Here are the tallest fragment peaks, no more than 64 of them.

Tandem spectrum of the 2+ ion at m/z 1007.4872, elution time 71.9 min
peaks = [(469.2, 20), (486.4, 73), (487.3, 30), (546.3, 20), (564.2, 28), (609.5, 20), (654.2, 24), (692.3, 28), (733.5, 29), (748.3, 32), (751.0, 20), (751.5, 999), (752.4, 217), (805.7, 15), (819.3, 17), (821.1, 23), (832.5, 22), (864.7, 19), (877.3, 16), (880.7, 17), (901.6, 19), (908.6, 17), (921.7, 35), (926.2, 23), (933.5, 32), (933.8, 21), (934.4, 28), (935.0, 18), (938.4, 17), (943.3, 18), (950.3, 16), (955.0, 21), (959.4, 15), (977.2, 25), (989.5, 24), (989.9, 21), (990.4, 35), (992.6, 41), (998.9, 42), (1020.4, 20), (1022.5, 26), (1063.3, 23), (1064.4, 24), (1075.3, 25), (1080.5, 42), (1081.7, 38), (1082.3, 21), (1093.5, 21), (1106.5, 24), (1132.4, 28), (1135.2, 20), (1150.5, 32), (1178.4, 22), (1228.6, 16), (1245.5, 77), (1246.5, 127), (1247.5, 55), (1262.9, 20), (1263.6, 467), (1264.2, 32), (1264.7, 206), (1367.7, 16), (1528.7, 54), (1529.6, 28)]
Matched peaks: {"486.4": "y4", "487.3": "y4 isotope", "692.3": "b6-NH3", "733.5": "y7-H2O", "751.5": "y7", "752.4": "y7 isotope", "921.7": "y9", "992.6": "y10", "1022.5": "b9", "1093.5": "b10", "1132.4": "b11-H2O", "1150.5": "b11", "1246.5": "b12-NH3", "1247.5": "b12-NH3 isotope", "1263.6": "b12", "1528.7": "b15", "1529.6": "b15 isotope"}
Match: EAYETDQANAGIPPAPEIK
Match confidence: 90%
Could also be: -
Elemental formula: C88H136N22O32; Theoretical neutral mass: 2012.9691 Da; Matched intensity: 64%; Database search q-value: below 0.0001; Residues whose order the peaks leave open: E1-N9, P13-A15, P16-K19

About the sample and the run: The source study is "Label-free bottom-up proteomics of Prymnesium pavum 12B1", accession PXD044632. Organism: Prymnesium parvum. Lyophilized cells lysed in urea/SDS buffer, sonicated, reduced (DTT), alkylated (IAA), trypsin digested; nanoLC C18 (150 mm) 183-min gradient, Orbitrap Fusion positive mode, data-dependent HCD with ion-trap MS2. The sample: strain: 12B1; material: lyophilized cell pellet; extract: tryptic peptides (urea/SDS lysate). Digestion: trypsin. Mass spectrometer Orbitrap Fusion, fragmentation CID. Fragment tolerance: 0.5 m/z.